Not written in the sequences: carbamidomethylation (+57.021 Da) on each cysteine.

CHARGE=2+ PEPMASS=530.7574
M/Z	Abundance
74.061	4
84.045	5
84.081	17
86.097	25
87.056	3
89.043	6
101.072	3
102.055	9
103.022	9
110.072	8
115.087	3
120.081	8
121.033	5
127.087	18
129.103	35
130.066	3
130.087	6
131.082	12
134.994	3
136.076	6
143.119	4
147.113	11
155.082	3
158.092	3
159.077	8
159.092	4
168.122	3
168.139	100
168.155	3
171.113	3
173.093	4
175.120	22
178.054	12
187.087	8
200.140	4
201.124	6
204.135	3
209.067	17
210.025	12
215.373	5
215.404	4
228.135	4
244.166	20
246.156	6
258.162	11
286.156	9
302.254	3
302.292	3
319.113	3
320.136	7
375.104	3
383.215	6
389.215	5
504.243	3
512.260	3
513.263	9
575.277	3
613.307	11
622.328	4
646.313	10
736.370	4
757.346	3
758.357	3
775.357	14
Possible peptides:
1) VWEAADGQGK - strong, 90%
Elemental formula: C46H69N13O16
Precursor mass error: +1.6 ppm
Matched intensity: 27%
Cleavages seen: 7 of 9
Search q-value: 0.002
Taxon: Ectocarpus siliculosus
Stretches of unproven order: V1-W2, G7-Q8
Interpreted peaks: 84.045: imm(E-H2O) | 84.081: imm(K-NH3) | 101.072: imm(Q) | 102.055: imm(E) | 129.103: y1-H2O | 130.087: y1-NH3 | 147.113: y1 | 159.092: imm(W) | 204.135: y2 | 258.162: a2 | 286.156: b2 | 389.215: y4 | 504.243: y5 | 575.277: y6 | 646.313: y7 | 757.346: y8-H2O | 775.357: y8

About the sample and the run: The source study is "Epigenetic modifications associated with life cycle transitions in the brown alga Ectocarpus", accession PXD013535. The sample analysed here came from Ectocarpus siliculosus. Sample conditions: strain: Ec32; material: histones from isolated nuclei; extract: acid-extracted histones, SDS-PAGE gel band, protease digest. Protein cleavage by trypsin. The mass spectrometer used was Q Exactive HF-X, with HCD as the fragmentation method.